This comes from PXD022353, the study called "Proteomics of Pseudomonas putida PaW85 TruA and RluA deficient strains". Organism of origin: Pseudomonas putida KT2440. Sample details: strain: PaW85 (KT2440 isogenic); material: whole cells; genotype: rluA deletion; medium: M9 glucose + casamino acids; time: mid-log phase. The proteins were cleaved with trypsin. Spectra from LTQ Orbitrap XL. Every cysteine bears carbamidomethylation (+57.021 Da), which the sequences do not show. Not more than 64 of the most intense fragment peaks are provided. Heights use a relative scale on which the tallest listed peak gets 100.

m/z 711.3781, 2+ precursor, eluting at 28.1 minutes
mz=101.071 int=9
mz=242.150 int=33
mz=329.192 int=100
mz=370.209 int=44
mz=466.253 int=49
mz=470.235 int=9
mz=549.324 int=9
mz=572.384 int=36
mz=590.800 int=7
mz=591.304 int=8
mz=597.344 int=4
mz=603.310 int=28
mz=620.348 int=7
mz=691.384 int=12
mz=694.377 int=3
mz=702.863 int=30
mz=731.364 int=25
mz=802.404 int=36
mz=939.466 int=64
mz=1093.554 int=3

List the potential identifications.
LQQLHAQHHPRG
Conf.: secure, 99%
Also possible: -

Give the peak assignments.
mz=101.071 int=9 immonium Q
mz=242.150 int=33 b2
mz=329.192 int=100 y3
mz=370.209 int=44 b3
mz=466.253 int=49 y4
mz=470.235 int=9 y8(2+)
mz=549.324 int=9 ?
mz=572.384 int=36 ?
mz=590.800 int=7 y10(2+)
mz=591.304 int=8 y10(2+)+i
mz=597.344 int=4 ?
mz=603.310 int=28 y5
mz=620.348 int=7 b5
mz=691.384 int=12 b6
mz=694.377 int=3 ?
mz=702.863 int=30 prec-NH3(2+)
mz=731.364 int=25 y6
mz=802.404 int=36 y7
mz=939.466 int=64 y8
mz=1093.554 int=3 b9